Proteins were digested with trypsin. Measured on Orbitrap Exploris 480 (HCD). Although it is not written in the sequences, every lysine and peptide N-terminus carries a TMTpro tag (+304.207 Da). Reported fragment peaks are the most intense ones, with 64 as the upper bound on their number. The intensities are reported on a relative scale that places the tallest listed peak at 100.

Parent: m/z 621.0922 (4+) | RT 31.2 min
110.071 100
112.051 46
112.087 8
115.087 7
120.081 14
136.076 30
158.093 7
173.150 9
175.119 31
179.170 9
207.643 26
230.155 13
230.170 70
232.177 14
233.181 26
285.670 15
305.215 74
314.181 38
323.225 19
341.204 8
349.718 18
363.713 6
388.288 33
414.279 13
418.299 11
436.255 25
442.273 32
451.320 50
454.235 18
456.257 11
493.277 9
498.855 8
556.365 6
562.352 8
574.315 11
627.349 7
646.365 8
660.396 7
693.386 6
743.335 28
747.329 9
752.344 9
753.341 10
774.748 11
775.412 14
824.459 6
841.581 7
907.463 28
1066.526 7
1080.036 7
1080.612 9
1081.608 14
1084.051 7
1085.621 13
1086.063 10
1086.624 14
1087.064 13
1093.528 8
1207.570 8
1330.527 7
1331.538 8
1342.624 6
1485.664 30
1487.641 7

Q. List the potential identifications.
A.
1) MRAEDGENYDIKK, confident

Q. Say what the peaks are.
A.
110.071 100 ?
112.051 46 ?
112.087 8 R-NH3 immonium
115.087 7 ?
120.081 14 ?
136.076 30 Y immonium
158.093 7 ?
173.150 9 ?
175.119 31 ?
179.170 9 ?
207.643 26 ?
230.155 13 ?
230.170 70 ?
232.177 14 ?
233.181 26 ?
285.670 15 ?
305.215 74 intact tag
314.181 38 ?
323.225 19 ?
341.204 8 ?
349.718 18 ?
363.713 6 ?
388.288 33 ?
414.279 13 ?
418.299 11 ?
436.255 25 b1
442.273 32 ?
451.320 50 y1
454.235 18 b5++
456.257 11 ?
493.277 9 ?
498.855 8 y3++
556.365 6 y4++
562.352 8 ?
574.315 11 ?
627.349 7 ?
646.365 8 b3-NH3
660.396 7 ?
693.386 6 ?
743.335 28 b10++
747.329 9 ?
752.344 9 ?
753.341 10 ?
774.748 11 ?
775.412 14 b4-NH3
824.459 6 ?
841.581 7 ?
907.463 28 b5
1066.526 7 ?
1080.036 7 ?
1080.612 9 ?
1081.608 14 ?
1084.051 7 ?
1085.621 13 ?
1086.063 10 ?
1086.624 14 ?
1087.064 13 ?
1093.528 8 b7
1207.570 8 b8
1330.527 7 ?
1331.538 8 ?
1342.624 6 ?
1485.664 30 b10
1487.641 7 ?